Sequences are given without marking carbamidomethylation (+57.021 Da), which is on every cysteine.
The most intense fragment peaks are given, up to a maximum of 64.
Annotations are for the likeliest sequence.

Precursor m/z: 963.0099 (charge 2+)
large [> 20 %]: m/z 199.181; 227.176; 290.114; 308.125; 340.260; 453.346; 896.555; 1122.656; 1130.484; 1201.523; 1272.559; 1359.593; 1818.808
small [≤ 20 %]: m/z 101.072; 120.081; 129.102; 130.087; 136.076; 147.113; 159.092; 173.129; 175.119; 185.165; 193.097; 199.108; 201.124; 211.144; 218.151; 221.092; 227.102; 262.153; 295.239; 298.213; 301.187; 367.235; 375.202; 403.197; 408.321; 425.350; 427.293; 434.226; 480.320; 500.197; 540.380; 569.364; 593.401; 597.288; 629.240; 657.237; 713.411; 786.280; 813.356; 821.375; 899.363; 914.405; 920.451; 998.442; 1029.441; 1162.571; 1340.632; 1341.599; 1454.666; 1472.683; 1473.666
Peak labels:
147.113 y1+
218.151 y2+
434.226 y4+
597.288 y5+
813.356 y7+
914.405 y8+
1029.441 y9+
1130.484 y10+
1201.523 y11+
1272.559 y12+
1359.593 y13+
1472.683 y14+
227.176 b2+
340.260 b3+
453.346 b4+
129.102 y1-H2O+
130.087 y1-NH3+
201.124 y2-NH3+
1341.599 y13-H2O+
1454.666 y14-H2O+
199.181 a2+
425.350 a4+
427.293 internal-LLLS
136.076 imm. Y
Shortlist:
* LLLLLSAATDTSEYSEAK: confident
PTMs: none; Chemical formula: C85H141N19O31; Intensity explained: 53%; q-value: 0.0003; Organism: Trypanosoma brucei; Measured neutral mass: 1924.005 Da

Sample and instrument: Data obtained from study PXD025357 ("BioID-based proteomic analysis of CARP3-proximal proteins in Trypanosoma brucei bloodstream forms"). The biological source of the sample is Trypanosoma brucei. Experimental condition: material: cells; time: bloodstream form. Cleavage enzyme: trypsin. The instrument was Q Exactive. Fragment peaks have been charge-reduced to 1+ wherever their charge could be determined.